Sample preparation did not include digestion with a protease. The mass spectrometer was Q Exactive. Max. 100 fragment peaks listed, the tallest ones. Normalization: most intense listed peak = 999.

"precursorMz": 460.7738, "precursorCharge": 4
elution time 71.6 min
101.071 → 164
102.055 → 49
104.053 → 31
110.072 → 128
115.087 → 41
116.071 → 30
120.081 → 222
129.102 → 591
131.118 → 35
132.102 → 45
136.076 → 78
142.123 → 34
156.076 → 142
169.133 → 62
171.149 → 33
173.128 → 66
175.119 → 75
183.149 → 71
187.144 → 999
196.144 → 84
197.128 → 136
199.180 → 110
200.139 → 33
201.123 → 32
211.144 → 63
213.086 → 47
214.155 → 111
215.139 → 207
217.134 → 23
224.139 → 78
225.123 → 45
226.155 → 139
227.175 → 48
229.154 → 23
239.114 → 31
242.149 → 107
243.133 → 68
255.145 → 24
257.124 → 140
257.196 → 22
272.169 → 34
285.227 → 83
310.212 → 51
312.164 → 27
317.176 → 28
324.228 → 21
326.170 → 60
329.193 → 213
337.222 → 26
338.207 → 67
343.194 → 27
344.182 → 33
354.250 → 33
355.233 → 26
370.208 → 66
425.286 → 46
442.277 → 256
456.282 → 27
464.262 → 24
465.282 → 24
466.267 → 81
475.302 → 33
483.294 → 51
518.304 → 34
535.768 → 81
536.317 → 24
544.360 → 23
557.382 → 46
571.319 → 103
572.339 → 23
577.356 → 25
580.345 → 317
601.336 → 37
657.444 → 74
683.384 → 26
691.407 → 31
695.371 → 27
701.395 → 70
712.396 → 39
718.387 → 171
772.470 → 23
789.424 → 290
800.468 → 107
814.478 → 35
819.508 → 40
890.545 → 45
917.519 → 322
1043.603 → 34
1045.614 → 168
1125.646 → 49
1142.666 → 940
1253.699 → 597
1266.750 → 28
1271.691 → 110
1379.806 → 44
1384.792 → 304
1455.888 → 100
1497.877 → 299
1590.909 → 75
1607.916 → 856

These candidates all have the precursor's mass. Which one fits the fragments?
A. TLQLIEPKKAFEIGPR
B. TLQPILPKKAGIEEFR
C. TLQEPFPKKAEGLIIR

Choice A, TLQLIEPKKAFEIGPR.

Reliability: near certain
Peak annotations: a(2) = 187.144; y(10) = 1142.666; y(14)-H2O = 1607.916; y(11)-H2O = 1253.699; y(8) = 917.519; y(15)³⁺ = 580.345; y(12) = 1384.792; y(13) = 1497.877; y(7) = 789.424; y(4) = 442.277; immonium F = 120.081; y(3) = 329.193; b(2) = 215.139; y(6) = 718.387; y(9) = 1045.614; immonium Q = 101.071; int PK = 226.155; b(2)-H2O = 197.128; int LQ-CO = 214.155; int LI-CO = 199.180; int LQ = 242.149; y(5) = 571.319; y(1) = 175.119; int PKKAFE = 701.395; int IE = 243.133; b(3)-NH3 = 326.170; int EPKK = 483.294; immonium E = 102.055; y(10)-NH3 = 1125.646; int LI = 227.175; int PKKA = 425.286; int IE-H2O = 225.123; y(2) = 272.169; int KKAF = 475.302; int PKK = 354.250; int KA = 200.139; y(3)-NH3 = 312.164; b(4) = 456.282; b(3) = 343.194; int LQL = 355.233; y(2)-NH3 = 255.145; int KK = 257.196